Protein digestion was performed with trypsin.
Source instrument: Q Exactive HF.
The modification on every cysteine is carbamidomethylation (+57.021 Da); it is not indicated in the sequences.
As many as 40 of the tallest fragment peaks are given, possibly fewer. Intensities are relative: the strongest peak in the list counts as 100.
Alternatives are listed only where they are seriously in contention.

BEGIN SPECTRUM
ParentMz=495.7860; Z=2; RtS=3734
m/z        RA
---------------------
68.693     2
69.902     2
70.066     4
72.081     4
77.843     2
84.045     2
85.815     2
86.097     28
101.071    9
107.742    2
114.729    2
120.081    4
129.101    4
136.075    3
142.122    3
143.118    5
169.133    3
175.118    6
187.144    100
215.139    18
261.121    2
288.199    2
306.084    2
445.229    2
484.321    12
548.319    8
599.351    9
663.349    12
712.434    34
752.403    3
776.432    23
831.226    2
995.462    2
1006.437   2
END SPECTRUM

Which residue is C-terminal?
Arginine, written R.

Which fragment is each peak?
175.118: y1 +R
288.199: y2 +L
548.319: y4 +LM[Oxidation]
663.349: y5 +D
776.432: y6 +L
215.139: b2 +TI
484.321: y4-CH4SO
599.351: y5-CH4SO
712.434: y6-CH4SO
187.144: a2
86.097: immonium L/I

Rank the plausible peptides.
TILDLM[Oxidation]LR
Assignment confidence: very strong

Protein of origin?
ATP citrate synthase (ASPBRDRAFT_113999, A0A1L9V0K1), residues 374 to 381.

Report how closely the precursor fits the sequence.
From the calculated m/z, 495.7863, an error of -0.5 ppm follows.

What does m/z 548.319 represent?
m/z 548.319 is assigned as y4, that is, the last 4 residues (LMLR), charge 1+.

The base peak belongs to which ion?
The annotation at m/z 187.144 is a2, which stands for the first 2 residues (TI), charge 1+, minus CO.